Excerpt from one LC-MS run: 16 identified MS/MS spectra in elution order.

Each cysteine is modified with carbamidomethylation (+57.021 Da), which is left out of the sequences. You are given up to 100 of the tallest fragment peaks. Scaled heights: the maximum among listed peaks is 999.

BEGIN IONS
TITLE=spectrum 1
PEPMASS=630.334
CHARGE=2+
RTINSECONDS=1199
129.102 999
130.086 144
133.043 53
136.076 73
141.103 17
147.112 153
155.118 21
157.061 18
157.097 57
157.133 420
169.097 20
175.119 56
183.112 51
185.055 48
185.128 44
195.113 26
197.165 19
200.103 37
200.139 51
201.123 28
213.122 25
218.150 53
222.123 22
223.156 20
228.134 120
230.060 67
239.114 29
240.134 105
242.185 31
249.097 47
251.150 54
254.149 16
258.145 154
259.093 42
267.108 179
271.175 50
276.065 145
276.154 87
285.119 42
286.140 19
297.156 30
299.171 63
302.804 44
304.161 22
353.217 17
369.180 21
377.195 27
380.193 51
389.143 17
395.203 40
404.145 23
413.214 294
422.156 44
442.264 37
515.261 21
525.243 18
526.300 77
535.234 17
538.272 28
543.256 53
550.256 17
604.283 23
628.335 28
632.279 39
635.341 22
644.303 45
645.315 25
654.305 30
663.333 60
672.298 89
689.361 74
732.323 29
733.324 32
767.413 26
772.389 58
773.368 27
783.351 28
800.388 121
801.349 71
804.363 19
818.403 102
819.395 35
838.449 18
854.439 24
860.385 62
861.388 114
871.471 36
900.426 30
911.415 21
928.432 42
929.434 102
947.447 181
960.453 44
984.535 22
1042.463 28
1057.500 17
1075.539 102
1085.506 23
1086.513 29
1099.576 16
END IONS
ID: AIKEEYLHEK, firm, 99%
Source protein: Phosphoenolpyruvate-protein phosphotransferase (ptsI, B4EZR7)
Matched peaks: 147.112 is y1; 276.154 is y2; 413.214 is y3; 526.300 is y4; 689.361 is y5; 818.403 is y6; 947.447 is y7; 1075.539 is y8; 538.272 is y8^2; 185.128 is b2; 442.264 is b4; 129.102 is y1-18; 130.086 is y1-17; 258.145 is y2-18; 395.203 is y3-18; 800.388 is y6-18; 929.434 is y7-18; 157.133 is a2; 380.193 is int. LHE; 404.145 is int. EEY-18; 422.156 is int. EEY; 543.256 is int. EYLH; 136.076 is immonium Y
Apparently also in the isolation window: VGAAVGAGAGNEER (2+, m/z 629.31): 157.097 is b2; 175.119 is y1; 228.134 is b3; 299.171 is b4; 304.161 is y2; 732.323 is y7; 860.385 is y9

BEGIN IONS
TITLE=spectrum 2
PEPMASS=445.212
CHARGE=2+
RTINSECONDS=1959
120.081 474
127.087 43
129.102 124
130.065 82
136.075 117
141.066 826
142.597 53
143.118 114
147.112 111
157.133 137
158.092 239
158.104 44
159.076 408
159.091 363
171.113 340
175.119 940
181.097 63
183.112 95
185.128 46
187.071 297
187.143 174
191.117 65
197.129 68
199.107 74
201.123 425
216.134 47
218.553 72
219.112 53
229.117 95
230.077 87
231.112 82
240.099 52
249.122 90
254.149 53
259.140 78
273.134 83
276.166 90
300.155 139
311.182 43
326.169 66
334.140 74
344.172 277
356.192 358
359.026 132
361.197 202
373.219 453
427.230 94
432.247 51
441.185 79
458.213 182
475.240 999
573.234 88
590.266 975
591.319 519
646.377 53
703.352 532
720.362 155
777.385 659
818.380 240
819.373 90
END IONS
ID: ADIDNWR, firm, 99%
Source protein: Glucose-6-phosphate 1-dehydrogenase (zwf, B4EVU4)
Matched peaks: 175.119 is y1; 361.197 is y2; 475.240 is y3; 590.266 is y4; 703.352 is y5; 818.380 is y6; 187.071 is b2; 300.155 is b3; 158.092 is y1-17; 344.172 is y2-17; 458.213 is y3-17; 573.234 is y4-17; 159.076 is a2; 201.123 is int. DI-28; 229.117 is int. DI; 230.077 is int. DN; 159.091 is immonium W

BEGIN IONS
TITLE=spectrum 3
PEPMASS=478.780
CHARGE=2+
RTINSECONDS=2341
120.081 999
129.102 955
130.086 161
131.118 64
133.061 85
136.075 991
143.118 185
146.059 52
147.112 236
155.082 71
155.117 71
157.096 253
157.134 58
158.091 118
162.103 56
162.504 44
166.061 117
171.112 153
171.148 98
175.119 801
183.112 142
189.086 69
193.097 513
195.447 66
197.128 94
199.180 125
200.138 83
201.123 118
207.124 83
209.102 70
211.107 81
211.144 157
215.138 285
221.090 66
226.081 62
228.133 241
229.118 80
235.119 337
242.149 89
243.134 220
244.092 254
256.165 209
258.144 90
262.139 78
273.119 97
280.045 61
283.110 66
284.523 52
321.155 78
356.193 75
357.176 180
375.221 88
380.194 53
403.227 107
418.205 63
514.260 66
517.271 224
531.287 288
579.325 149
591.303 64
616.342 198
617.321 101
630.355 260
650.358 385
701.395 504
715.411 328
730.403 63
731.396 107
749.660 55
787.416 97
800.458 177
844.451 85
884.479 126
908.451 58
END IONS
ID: GVVAVQIDR, firm, 99%
Source protein: Penicillin-binding protein 1A (mrcA, B4F031)
Matched peaks: 175.119 is y1; 403.227 is y3; 531.287 is y4; 630.355 is y5; 701.395 is y6; 800.458 is y7; 157.096 is b2; 256.165 is b3; 158.091 is y1-17; 273.119 is y2-17; 514.260 is y4-17; 129.102 is a2; 357.176 is int. QID
Apparently also in the isolation window: ININQLDK (2+, m/z 479.27): 147.112 is y1; 228.133 is b2; 262.139 is y2; 375.221 is y3; 617.321 is y5; 730.403 is y6; 844.451 is y7

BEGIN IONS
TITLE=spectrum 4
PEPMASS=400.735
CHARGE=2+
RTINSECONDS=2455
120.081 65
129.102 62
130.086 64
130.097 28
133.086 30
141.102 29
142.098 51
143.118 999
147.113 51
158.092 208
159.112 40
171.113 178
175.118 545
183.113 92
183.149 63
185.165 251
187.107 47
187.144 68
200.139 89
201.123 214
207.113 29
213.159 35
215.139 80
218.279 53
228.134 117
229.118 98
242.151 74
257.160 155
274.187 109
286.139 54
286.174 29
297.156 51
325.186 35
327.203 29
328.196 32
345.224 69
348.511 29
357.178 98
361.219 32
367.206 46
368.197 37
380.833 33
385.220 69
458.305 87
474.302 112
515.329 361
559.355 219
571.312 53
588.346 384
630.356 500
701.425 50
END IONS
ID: GLDLQVR, good, 85%
Source protein: Probable ATP-binding component of cysteine desulfurase (Putative ATP-dependent transporter) (sufC, B4EX49)
Matched peaks: 175.118 is y1; 274.187 is y2; 515.329 is y4; 630.356 is y5; 171.113 is b2; 286.139 is b3; 158.092 is y1-17; 257.160 is y2-17; 385.220 is y3-17; 143.118 is a2; 200.139 is int. QV-28; 201.123 is int. LD-28; 228.134 is int. QV; 229.118 is int. LD; 242.151 is int. LQ; 357.178 is int. DLQ
Apparently also in the isolation window: VINLSVR (2+, m/z 400.75): 213.159 is b2; 327.203 is b3; 361.219 is y3; 474.302 is y4; 588.346 is y5; 701.425 is y6

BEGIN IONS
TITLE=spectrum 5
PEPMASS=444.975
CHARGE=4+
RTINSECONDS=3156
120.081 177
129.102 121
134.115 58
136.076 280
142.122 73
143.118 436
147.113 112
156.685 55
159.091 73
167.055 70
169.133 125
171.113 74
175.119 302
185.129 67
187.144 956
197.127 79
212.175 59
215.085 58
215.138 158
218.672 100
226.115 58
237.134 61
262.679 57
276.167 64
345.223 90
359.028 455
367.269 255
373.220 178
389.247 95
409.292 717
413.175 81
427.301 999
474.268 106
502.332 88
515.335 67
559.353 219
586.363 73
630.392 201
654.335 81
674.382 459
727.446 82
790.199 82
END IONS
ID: GITISTSHVEYDTPTR, good, 90%
Source protein: Elongation factor Tu (tufB, B4F1I0)
Matched peaks: 175.119 is y1; 276.167 is y2; 373.220 is y3; 474.268 is y4; 171.113 is b2; 143.118 is a2; 136.076 is immonium Y

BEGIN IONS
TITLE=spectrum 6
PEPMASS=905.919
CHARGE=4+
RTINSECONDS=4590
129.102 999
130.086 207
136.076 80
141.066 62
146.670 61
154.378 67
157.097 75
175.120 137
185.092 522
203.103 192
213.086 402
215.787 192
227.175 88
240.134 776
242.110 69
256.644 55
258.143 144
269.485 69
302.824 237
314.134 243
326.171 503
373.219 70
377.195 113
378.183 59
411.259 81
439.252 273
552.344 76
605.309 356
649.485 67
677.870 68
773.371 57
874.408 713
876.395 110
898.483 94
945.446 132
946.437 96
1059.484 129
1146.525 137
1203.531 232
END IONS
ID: TTEKPDIIIAATHMGHYDDGNHGSNAPGDVEMAR, good, 90%
Source protein: Protein UshA [includes: UDP-sugar hydrolase and 5'-nucleotidase] (ushA, B4F1P5)
Matched peaks: 175.120 is y1; 377.195 is y3; 605.309 is y5; 874.408 is y8; 945.446 is y9; 1059.484 is y10; 1146.525 is y11; 1203.531 is y12; 203.103 is b2; 898.483 is b8; 185.092 is b2-18; 314.134 is b3-18; 326.171 is int. PDI; 439.252 is int. PDII; 136.076 is immonium Y

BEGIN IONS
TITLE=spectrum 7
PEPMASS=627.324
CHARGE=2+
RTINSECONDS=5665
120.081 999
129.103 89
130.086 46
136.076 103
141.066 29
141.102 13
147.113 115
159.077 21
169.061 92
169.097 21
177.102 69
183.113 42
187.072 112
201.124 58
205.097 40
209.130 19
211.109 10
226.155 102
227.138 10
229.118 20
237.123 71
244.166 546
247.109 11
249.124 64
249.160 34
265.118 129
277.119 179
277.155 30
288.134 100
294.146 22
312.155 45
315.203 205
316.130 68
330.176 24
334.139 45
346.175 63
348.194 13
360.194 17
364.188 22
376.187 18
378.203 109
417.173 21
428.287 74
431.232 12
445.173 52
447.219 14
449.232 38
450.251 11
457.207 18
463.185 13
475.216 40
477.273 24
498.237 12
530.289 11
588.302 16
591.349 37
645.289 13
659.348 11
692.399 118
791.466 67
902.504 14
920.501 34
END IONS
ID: EGFEVTYLAPK, firm, 99%
Source protein: Cysteine desulfurase IscS (iscS, B4EZU8)
Matched peaks: 147.113 is y1; 244.166 is y2; 315.203 is y3; 428.287 is y4; 591.349 is y5; 692.399 is y6; 791.466 is y7; 920.501 is y8; 187.072 is b2; 334.139 is b3; 463.185 is b4; 129.103 is y1-18; 130.086 is y1-17; 226.155 is y2-18; 227.138 is y2-17; 902.504 is y8-18; 169.061 is b2-18; 316.130 is b3-18; 445.173 is b4-18; 645.289 is b6-18; 159.077 is a2; 141.102 is int. AP-28; 169.097 is int. AP; 177.102 is int. GF-28; 183.113 is int. VT-18; 201.124 is int. VT; 205.097 is int. GF; 211.109 is int. EV-18; 229.118 is int. EV; 237.123 is int. TY-28; 247.109 is int. TY-18; 249.124 is int. FE-28; 249.160 is int. YL-28; 265.118 is int. TY; 277.119 is int. FE; 277.155 is int. YL; 346.175 is int. VTY-18; 348.194 is int. YLA; 360.194 is int. TYL-18; 364.188 is int. VTY; 376.187 is int. FEV; 378.203 is int. TYL; 477.273 is int. VTYL; 120.081 is immonium F; 136.076 is immonium Y

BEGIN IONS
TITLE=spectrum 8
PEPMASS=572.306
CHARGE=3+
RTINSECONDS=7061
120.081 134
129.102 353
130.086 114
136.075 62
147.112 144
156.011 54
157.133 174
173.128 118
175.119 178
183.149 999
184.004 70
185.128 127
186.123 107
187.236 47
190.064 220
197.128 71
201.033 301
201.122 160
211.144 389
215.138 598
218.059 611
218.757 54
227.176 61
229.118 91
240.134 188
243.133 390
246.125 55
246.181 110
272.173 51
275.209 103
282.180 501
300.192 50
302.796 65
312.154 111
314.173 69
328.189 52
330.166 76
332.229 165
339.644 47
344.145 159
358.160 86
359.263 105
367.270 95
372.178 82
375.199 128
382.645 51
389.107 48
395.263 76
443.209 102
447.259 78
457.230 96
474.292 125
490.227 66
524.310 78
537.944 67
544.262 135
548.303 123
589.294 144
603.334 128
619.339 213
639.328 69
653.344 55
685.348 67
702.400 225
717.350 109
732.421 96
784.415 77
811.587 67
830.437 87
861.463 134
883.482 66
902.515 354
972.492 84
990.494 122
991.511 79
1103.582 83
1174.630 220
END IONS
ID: GCLPIALEEIATDGKK, firm, 99%
Source protein: Aldehyde-alcohol dehydrogenase (adhE, B4EXR9)
Matched peaks: 147.112 is y1; 275.209 is y2; 332.229 is y3; 447.259 is y4; 548.303 is y5; 619.339 is y6; 732.421 is y7; 861.463 is y8; 990.494 is y9; 1103.582 is y10; 1174.630 is y11; 218.059 is b2; 129.102 is y1-18; 130.086 is y1-17; 972.492 is y9-18; 190.064 is a2; 282.180 is int. PIA; 314.173 is int. ALE; 372.178 is int. LEE; 395.263 is int. LPIA; 443.209 is int. ALEE; 524.310 is int. PIALE; 653.344 is int. PIALEE
Apparently also in the isolation window: LESLVEDLVK (2+, m/z 572.83): 243.133 is b2; 246.181 is y2; 330.166 is b3; 359.263 is y3; 474.292 is y4; 603.334 is y5; 702.400 is y6; 902.515 is y8

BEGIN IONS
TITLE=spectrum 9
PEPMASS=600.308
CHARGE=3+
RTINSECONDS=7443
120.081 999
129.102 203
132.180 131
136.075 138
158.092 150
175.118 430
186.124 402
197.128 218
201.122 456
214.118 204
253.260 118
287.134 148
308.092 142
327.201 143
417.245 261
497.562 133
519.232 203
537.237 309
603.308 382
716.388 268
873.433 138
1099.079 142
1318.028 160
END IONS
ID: EHAQALSQAFIADLER, good, 90%
Source protein: Bifunctional aspartokinase/homoserine dehydrogenase (metL, B4F180)
Matched peaks: 175.118 is y1; 417.245 is y3; 603.308 is y5; 716.388 is y6; 537.237 is b5; 158.092 is y1-17; 287.134 is y2-17; 519.232 is b5-18; 201.122 is int. LS; 120.081 is immonium F

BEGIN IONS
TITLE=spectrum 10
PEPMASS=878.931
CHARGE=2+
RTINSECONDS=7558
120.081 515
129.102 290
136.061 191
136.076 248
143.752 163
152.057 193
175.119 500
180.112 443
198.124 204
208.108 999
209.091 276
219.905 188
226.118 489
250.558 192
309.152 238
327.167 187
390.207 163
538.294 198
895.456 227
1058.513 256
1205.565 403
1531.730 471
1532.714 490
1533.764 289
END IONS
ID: QPPQTFYEEVSLYR, good, 90%
Source protein: Protease 3 (ptrA, B4F2F8)
Matched peaks: 175.119 is y1; 538.294 is y4; 895.456 is y7; 1058.513 is y8; 1205.565 is y9; 1531.730 is y12; 226.118 is b2; 208.108 is b2-18; 209.091 is b2-17; 198.124 is a2; 327.167 is int. PQT; 120.081 is immonium F; 136.076 is immonium Y

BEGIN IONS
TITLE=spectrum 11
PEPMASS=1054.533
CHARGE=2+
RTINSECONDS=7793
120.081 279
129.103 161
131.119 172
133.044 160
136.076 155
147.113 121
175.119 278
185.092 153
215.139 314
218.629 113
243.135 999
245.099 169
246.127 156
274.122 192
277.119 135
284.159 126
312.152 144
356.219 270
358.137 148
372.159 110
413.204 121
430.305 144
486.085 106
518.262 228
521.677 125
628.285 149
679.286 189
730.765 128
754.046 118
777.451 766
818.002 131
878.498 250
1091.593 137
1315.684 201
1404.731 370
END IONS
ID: IELCTSPSEGGVTPSYGILK, good, 90%
Source protein: PF03932 family protein CutC (cutC, B4ETN7)
Matched peaks: 147.113 is y1; 430.305 is y4; 777.451 is y7; 878.498 is y8; 1091.593 is y11; 1404.731 is y14; 243.135 is b2; 356.219 is b3; 129.103 is y1-18; 215.139 is a2; 185.092 is int. SP; 246.127 is int. LC-28; 274.122 is int. LC; 518.262 is int. PSYGI; 133.044 is immonium C(cam); 136.076 is immonium Y

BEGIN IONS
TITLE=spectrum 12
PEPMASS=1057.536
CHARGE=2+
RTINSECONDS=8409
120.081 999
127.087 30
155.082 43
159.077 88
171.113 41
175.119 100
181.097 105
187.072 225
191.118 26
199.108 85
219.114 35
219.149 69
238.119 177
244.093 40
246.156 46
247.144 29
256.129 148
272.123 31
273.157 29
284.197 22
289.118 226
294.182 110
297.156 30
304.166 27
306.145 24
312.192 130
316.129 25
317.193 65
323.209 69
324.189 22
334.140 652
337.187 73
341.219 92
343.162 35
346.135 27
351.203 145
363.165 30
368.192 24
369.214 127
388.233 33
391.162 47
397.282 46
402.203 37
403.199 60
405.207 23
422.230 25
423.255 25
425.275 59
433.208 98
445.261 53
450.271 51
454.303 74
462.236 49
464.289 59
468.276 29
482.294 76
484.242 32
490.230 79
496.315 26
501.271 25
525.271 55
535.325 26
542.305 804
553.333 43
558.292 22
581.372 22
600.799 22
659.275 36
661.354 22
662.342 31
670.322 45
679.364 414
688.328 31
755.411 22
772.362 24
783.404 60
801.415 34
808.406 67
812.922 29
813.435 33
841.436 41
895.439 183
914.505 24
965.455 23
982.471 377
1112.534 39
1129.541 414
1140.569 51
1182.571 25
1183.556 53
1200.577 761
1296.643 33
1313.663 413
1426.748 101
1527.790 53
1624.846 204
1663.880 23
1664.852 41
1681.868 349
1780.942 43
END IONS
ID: DAFVGPTLIAFSSEHPGAAAR, firm, 99%
Source protein: Large ribosomal subunit protein uL10 (rplJ, B4EYV1)
Matched peaks: 175.119 is y1; 246.156 is y2; 317.193 is y3; 388.233 is y4; 542.305 is y6; 679.364 is y7; 808.406 is y8; 895.439 is y9; 982.471 is y10; 1129.541 is y11; 1200.577 is y12; 1313.663 is y13; 1426.748 is y14; 1527.790 is y15; 1624.846 is y16; 812.922 is y16^2; 1681.868 is y17; 841.436 is y17^2; 1780.942 is y18; 187.072 is b2; 334.140 is b3; 433.208 is b4; 490.230 is b5; 688.328 is b7; 801.415 is b8; 914.505 is b9; 662.342 is y7-17; 1182.571 is y12-18; 1183.556 is y12-17; 1296.643 is y13-17; 1664.852 is y17-17; 316.129 is b3-18; 670.322 is b7-18; 783.404 is b8-18; 159.077 is a2; 306.145 is a3; 462.236 is a5; 127.087 is int. GP-28; 155.082 is int. GP; 171.113 is int. PT-28; 181.097 is int. PT-18; 191.118 is int. AF-28; 199.108 is int. PT; 219.114 is int. AF; 219.149 is int. FV-28; 238.119 is int. GPT-18; 247.144 is int. FV; 256.129 is int. GPT; 294.182 is int. PTL-18; 297.156 is int. PGAA; 304.166 is int. FVG; 312.192 is int. PTL; 368.192 is int. PGAAA; 369.214 is int. GPTL; 425.275 is int. PTLI; 496.315 is int. PTLIA; 120.081 is immonium F

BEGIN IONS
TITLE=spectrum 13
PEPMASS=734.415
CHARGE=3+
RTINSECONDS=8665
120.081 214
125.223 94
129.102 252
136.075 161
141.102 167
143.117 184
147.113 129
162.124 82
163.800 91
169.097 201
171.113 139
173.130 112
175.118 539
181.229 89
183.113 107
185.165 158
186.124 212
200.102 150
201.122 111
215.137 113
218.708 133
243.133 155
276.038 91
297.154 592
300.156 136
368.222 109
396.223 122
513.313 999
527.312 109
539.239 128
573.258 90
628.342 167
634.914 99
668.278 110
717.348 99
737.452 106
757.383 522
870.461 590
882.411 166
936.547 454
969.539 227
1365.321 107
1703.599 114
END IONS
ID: KGLDLPIAGAPAQVIEDGPAIR, good, 90%
Source protein: Na(+)-translocating NADH-quinone reductase subunit A (nqrA, B4EUT4)
Matched peaks: 175.118 is y1; 513.313 is y5; 628.342 is y6; 757.383 is y7; 870.461 is y8; 969.539 is y9; 186.124 is b2; 527.312 is b5; 737.452 is b7; 936.547 is b10; 169.097 is b2-17; 141.102 is b3-18^2; 396.223 is b4-18; 143.117 is int. GL-28; 171.113 is int. GL; 200.102 is int. AQ; 215.137 is int. IE-28; 243.133 is int. IE; 297.154 is int. PAQ

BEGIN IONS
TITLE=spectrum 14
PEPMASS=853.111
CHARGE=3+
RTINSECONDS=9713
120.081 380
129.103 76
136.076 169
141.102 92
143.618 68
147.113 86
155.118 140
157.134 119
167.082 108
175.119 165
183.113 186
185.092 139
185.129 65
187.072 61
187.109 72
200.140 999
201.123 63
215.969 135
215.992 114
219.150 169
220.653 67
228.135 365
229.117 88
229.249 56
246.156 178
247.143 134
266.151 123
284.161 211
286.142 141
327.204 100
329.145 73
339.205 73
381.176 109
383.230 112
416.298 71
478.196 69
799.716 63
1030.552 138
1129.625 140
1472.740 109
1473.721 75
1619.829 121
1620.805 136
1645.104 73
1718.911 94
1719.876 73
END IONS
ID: NIVNDPSVVFDDIVENEEILKR, good, 90%
Source protein: ribonucleoside-diphosphate reductase (nrdB, B4EZ32)
Matched peaks: 175.119 is y1; 416.298 is y3; 1030.552 is y8; 1129.625 is y9; 1619.829 is y13; 1718.911 is y14; 228.135 is b2; 327.204 is b3; 200.140 is a2; 167.082 is int. PS-18; 185.092 is int. PS; 187.109 is int. SV; 201.123 is int. DI-28; 219.150 is int. VF-28; 229.117 is int. DI; 247.143 is int. VF; 266.151 is int. PSV-18; 284.161 is int. PSV; 329.145 is int. VND; 383.230 is int. PSVV; 120.081 is immonium F

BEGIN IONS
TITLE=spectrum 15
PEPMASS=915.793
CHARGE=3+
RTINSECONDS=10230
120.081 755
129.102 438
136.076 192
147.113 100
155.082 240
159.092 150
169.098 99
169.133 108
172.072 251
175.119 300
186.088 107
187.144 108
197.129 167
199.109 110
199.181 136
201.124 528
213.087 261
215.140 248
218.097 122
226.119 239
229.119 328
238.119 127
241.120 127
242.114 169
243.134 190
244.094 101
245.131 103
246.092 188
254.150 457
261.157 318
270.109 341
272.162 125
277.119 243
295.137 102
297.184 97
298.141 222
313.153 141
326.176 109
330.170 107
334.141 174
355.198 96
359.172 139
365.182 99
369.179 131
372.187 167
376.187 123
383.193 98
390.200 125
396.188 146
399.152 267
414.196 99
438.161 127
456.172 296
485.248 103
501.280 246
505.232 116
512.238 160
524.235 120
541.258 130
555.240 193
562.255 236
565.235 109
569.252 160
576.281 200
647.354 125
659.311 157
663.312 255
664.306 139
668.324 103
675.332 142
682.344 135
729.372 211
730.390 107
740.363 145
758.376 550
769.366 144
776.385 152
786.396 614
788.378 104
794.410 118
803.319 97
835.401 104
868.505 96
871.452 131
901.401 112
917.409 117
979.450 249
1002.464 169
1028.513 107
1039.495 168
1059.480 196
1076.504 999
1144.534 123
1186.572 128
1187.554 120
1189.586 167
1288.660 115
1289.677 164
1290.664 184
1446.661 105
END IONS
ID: DLFEGITIVGPDGEILPGSATSWENK, firm, 99%
Source protein: Periplasmic oligopeptide-binding protein OppA (oppA, B4EXB0)
Matched peaks: 147.113 is y1; 261.157 is y2; 390.200 is y3; 576.281 is y4; 663.312 is y5; 835.401 is y7; 979.450 is y9; 1076.504 is y10; 1189.586 is y11; 229.119 is b2; 376.187 is b3; 505.232 is b4; 562.255 is b5; 675.332 is b6; 776.385 is b7; 129.102 is y1-18; 372.187 is y3-18; 1059.480 is y10-17; 758.376 is b7-18; 871.452 is b8-18; 201.124 is a2; 242.114 is int. PGS; 254.150 is int. VGP; 270.109 is int. GPD; 272.162 is int. GIT; 313.153 is int. PGSA; 334.141 is int. FEG; 355.198 is int. LPGS; 369.179 is int. VGPD; 399.152 is int. PDGE; 512.238 is int. PDGEI; 120.081 is immonium F; 159.092 is immonium W

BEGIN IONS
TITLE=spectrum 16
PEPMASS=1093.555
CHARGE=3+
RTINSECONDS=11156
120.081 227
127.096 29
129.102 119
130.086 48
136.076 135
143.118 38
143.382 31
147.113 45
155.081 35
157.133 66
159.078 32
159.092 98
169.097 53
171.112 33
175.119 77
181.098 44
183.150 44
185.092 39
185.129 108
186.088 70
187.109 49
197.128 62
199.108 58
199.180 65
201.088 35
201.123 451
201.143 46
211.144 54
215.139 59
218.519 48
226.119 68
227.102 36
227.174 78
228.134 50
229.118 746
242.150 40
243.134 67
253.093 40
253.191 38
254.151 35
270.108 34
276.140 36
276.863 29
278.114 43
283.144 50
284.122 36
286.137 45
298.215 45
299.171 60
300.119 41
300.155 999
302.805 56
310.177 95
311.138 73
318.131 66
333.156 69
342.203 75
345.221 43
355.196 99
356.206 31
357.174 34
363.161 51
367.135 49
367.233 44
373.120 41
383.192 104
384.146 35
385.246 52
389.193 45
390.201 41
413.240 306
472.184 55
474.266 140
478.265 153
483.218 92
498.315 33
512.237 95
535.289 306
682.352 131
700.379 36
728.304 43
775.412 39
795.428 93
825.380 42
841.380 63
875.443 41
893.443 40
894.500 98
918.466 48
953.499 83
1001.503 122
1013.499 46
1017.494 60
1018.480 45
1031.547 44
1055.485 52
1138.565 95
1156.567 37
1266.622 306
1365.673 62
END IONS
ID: DLALLGQFYAQTLIDNHVPCDVLFGPAYK, good, 90%
Source protein: Orotate phosphoribosyltransferase (pyrE, B4F0W4)
Matched peaks: 147.113 is y1; 310.177 is y2; 478.265 is y4; 535.289 is y5; 682.352 is y6; 795.428 is y7; 894.500 is y8; 1266.622 is y11; 1365.673 is y12; 229.118 is b2; 300.155 is b3; 413.240 is b4; 129.102 is y1-18; 130.086 is y1-17; 201.123 is a2; 385.246 is a4; 143.118 is int. LG-28; 155.081 is int. GP; 157.133 is int. LA-28; 169.097 is int. PA; 171.112 is int. LG; 185.129 is int. LA; 186.088 is int. GQ; 197.128 is int. VP; 199.180 is int. LL-28; 215.139 is int. TL; 226.119 is int. GPA; 227.174 is int. LL; 283.144 is int. FY-28; 298.215 is int. LAL; 299.171 is int. LGQ; 311.138 is int. FY; 333.156 is int. GQF; 342.203 is int. LID; 367.135 is int. DNH; 373.120 is int. PCD; 472.184 is int. VPCD; 120.081 is immonium F; 136.076 is immonium Y

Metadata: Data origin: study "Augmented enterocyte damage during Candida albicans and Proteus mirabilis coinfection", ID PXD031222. The study covers Candida albicans and Proteus mirabilis HI4320. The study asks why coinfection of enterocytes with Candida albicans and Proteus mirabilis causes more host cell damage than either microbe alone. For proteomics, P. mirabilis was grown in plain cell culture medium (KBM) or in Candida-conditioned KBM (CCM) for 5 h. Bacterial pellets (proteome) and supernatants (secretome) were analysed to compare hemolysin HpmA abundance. The sample: strain: HI4320; medium: KBM cell culture medium; treatment: none (unconditioned medium); time: 5 h. Digested with trypsin. The mass spectrometer used for acquisition was Q Exactive HF.